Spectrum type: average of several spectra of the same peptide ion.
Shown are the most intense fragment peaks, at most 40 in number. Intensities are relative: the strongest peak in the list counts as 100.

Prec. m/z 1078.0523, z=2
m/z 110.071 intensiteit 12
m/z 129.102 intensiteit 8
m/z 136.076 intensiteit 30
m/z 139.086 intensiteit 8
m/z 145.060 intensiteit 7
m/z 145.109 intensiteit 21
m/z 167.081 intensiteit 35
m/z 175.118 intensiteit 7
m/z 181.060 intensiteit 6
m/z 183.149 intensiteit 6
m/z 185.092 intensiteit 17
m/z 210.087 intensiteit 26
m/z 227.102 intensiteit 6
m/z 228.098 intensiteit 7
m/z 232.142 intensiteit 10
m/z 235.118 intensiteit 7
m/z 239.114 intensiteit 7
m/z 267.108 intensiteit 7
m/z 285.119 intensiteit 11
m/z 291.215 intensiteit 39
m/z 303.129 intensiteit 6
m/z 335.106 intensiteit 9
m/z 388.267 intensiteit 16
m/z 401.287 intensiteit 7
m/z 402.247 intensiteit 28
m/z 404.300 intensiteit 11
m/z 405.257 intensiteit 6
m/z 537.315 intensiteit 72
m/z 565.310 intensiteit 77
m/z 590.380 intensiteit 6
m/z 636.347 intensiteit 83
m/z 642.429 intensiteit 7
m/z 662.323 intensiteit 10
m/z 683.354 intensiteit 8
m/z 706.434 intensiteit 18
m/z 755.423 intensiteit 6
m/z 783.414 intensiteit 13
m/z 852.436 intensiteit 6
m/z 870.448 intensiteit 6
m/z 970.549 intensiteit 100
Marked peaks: 970.549 [y8+], 636.347 [b5+], 565.310 [b4+], 537.315 [a4+], 136.076 [imm Y], 402.247 [b3+], 145.109 [intact tag], 783.414 [b6+], 232.142 [b1+], 683.354 [int(PAC[+57.0215]IQL)], 175.118 [y1+], 401.287 [y3+], 642.429 [y5+], 852.436 [b7-H2O+], 755.423 [a6+], 870.448 [b7+]
Interpretation: [+144.1021]-SLGYAFSEADPAC[+57.0215]IQLIR (high, 99%)
PTMs: an iTRAQ 4-plex tag on the N-terminus and carbamidomethylation on C13 | Formula: C93[13C]3H151N24[15N]O29S | Monoisotopic mass: 2154.0901 Da | Explained intensity: 62% | Bond coverage: 10 of 17

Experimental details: The sample was obtained from Plasmodium falciparum. Fragmentation | HCD.